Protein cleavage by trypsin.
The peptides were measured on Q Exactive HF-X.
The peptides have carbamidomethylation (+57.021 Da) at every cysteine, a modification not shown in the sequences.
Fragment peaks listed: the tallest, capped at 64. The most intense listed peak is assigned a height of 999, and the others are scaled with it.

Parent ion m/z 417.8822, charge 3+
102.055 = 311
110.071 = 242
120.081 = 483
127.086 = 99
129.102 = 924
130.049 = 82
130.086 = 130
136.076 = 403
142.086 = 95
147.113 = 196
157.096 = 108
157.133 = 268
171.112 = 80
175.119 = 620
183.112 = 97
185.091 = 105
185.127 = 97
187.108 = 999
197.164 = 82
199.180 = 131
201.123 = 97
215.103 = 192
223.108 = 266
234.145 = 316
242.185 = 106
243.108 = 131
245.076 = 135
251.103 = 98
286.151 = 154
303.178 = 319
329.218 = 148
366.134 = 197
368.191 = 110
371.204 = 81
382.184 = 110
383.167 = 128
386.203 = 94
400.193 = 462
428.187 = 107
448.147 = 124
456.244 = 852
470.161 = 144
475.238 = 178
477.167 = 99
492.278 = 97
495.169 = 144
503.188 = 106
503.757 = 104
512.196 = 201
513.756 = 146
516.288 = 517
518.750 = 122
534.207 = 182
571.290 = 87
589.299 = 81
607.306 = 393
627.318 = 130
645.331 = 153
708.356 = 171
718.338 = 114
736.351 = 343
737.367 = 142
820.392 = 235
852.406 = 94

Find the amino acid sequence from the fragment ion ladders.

Neutral precursor mass: 1250.625 Da, from m/z 417.8822 at charge 3+.

y ions, from the C-terminus, starting at water plus a proton (19.018):
y1 175.119: +156.101 = R
y2 303.178: +128.059 = Q
y4 516.288: +213.110 = possibly G + R, or N + V (order not shown)
y5 645.331: +129.043 = E
MH+ exceeds the last y ion by 606.30, corresponding to a gap (residues unknown)

b series from the N-terminal end, starting value H+ (1.007):
b2 242.185: +241.178 = possibly K + L/I (order not shown)
b3 329.218: +87.033 = S
b4 492.278: +163.060 = Y
b5 607.306: +115.028 = D
b6 736.351: +129.045 = E

Result: [241.178]SYDE[213.110]QR, incomplete where a mass is shown.

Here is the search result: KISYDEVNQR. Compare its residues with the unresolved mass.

KI weighs 241.179, for the gap of 241.178.
VN weighs 213.111, for the gap of 213.110.
The peptide's calculated mass is 1250.626 Da.

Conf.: 99%
Matched peaks:
* 102.055 = E immonium
* 136.076 = Y immonium
* 175.119 = y1
* 242.185 = b2
* 286.151 = y2-NH3
* 303.178 = y2
* 329.218 = b3
* 400.193 = y3-NH3
* 475.238 = b8++
* 492.278 = b4
* 495.169 = internal SYDE
* 516.288 = y4
* 589.299 = b5-H2O
* 607.306 = b5
* 627.318 = y5-H2O
* 645.331 = y5
* 708.356 = a6
* 718.338 = b6-H2O
* 736.351 = b6